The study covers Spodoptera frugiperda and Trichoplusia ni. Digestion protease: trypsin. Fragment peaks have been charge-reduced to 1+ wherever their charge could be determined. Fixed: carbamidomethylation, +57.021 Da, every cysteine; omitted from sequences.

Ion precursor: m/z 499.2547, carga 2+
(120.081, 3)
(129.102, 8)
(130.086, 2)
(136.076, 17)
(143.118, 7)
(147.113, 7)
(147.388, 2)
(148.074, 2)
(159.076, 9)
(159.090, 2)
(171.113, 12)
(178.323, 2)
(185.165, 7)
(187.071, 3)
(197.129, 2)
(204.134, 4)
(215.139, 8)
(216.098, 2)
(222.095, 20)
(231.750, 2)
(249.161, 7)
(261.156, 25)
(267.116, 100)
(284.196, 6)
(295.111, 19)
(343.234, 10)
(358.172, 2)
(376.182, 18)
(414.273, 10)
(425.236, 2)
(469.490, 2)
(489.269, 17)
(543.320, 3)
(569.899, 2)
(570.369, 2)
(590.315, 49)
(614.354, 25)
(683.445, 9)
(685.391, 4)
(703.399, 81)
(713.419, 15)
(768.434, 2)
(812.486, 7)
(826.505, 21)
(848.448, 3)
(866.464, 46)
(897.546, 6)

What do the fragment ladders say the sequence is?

At charge 2+, a precursor m/z of 499.2547 gives a neutral mass of 996.495 Da.

y series, reading in from the C-terminus, initial value water plus a proton (19.018):
y1 147.113: +128.095 = K
y2 204.134: +57.021 = G
y3 261.156: +57.022 = G
y4 376.182: +115.026 = D
y5 489.269: +113.087 = L/I
y6 590.315: +101.046 = T
y7 703.399: +113.084 = L/I
y8 866.464: +163.065 = Y
From the last y ion up to MH+: 131.04 = M

For the matched peptide, MYLTLDGGK, the calculated mass is 996.495 Da. The masses do not tell L from I, so that choice is not read from the ladders.

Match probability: 0.99
Fragment annotation: [(129.10, "y1-H2O"), (130.09, "y1-NH3"), (136.08, "immonium Y"), (147.11, "y1"), (197.13, "int LT-H2O"), (204.13, "y2"), (215.14, "int LT"), (261.16, "y3"), (267.12, "a2"), (295.11, "b2"), (358.17, "y4-H2O"), (376.18, "y4"), (489.27, "y5"), (590.32, "y6"), (685.39, "y7-H2O"), (703.40, "y7"), (848.45, "y8-H2O"), (866.46, "y8")]